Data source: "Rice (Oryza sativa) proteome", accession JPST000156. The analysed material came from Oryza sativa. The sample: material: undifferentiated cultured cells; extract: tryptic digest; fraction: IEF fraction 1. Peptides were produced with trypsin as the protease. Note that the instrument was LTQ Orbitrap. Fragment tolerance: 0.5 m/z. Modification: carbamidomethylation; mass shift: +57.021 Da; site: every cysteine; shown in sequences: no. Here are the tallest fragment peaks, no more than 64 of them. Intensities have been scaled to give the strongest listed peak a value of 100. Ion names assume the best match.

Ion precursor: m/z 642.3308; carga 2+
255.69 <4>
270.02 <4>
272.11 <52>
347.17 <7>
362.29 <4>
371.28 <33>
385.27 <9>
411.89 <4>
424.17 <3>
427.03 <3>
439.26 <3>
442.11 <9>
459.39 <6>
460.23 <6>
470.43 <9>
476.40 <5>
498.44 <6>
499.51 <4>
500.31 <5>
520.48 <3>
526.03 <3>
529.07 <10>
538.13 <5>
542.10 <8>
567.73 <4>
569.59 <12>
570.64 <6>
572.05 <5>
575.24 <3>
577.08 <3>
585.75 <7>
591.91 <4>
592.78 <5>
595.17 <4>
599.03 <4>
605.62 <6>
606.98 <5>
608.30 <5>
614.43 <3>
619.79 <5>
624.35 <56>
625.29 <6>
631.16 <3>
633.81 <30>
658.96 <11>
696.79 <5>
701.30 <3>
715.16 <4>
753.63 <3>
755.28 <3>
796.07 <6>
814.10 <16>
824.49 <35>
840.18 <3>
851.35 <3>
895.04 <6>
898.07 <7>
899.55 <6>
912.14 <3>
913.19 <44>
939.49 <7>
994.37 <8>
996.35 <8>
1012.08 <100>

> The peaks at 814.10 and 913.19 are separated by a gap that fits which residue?
Observed 99.09, residue mass 99.07, matched to valine (V).

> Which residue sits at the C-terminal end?
Arginine, R.

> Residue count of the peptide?
It contains 13 residues.

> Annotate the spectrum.
b3-H2O: 270.02
y2: 272.11
y3: 371.28
b5-H2O: 442.11
y4 or y9++: 470.43
a6: 529.07
y5: 569.59
y5 13C: 570.64
b8: 715.16
b9: 814.10
y8: 824.49
b10: 913.19
y9: 939.49
b11-H2O: 994.37

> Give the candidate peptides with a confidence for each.
[Acetyl]-ASSGDPSAVVVPR (99%)

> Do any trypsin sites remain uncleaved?
Count: 0.